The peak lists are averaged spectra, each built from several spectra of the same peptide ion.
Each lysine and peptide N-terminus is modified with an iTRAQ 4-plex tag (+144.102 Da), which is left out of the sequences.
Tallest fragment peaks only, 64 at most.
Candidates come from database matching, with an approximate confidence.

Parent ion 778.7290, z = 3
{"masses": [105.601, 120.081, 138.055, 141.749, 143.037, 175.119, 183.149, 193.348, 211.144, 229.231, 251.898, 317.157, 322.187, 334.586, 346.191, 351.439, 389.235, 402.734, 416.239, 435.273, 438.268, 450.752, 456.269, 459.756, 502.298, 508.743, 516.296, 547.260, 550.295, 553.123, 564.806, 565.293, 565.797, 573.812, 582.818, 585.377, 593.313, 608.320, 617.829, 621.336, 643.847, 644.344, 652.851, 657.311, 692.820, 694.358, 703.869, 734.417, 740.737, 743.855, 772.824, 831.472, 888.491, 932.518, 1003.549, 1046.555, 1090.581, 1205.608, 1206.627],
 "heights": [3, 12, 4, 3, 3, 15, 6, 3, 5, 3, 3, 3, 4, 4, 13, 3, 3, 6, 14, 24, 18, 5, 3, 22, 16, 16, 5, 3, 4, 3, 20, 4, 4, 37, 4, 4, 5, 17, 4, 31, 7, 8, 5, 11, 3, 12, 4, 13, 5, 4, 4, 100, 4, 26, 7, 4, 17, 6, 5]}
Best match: HRPSS[Phospho]LNLDSATPIADLFR
Chance of being right: 65%
Other possibilities: HRPS[Phospho]SLNLDSATPIADLFR, 30%
The fragments leave the site open.
Protein: Rho GTPase-activating protein 31 (Arhgap31, A6X8Z5)
Taxon: Mus musculus
What each peak is (first sequence): [(120.081, "imm. F"), (175.119, "y1"), (183.149, "int PI-CO"), (211.144, "int PI"), (322.187, "y2"), (346.191, "b5-H3PO4++"), (402.734, "b6-H3PO4++"), (416.239, "y7++"), (435.273, "y3"), (438.268, "b2"), (459.756, "b7-H3PO4++"), (508.743, "b7++"), (516.296, "b8-H3PO4++"), (550.295, "y4"), (565.293, "b8++"), (565.797, "b8++ isotope"), (573.812, "b9-H3PO4++"), (621.336, "y5"), (652.851, "b11-H3PO4++"), (657.311, "b10-H2O++"), (692.820, "b11-H2O++"), (734.417, "y6"), (831.472, "y7"), (932.518, "y8"), (1003.549, "y9"), (1090.581, "y10"), (1205.608, "y11"), (1206.627, "y11 isotope")]

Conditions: Material from Mus musculus was analysed. The fragments were produced by HCD.